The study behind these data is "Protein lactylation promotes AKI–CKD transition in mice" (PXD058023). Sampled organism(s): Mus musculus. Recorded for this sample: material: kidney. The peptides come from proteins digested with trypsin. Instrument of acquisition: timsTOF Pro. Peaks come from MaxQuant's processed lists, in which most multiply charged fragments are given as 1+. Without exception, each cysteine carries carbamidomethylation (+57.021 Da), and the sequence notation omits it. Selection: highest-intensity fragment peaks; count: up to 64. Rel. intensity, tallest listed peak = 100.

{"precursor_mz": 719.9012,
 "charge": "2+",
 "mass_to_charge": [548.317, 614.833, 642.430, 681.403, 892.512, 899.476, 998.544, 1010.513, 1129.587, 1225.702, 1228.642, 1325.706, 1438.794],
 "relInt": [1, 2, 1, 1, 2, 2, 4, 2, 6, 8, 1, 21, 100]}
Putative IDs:
1. LPVMVW(diox)IHGGGLK (confidence 90%)
Formula: C67H107N17O16S
Calculated monoisotopic mass: 1437.7802 Da
Error: +5.3 ppm
Observed mass: 1437.788 Da
Order not shown by the fragments: I7-K13
Peak labels: 681.403 -> y7; 899.476 -> y8; 998.544 -> y9; 1129.587 -> y10; 1228.642 -> y11; 614.833 -> y11(2+); 1325.706 -> y12; 1438.794 -> precursor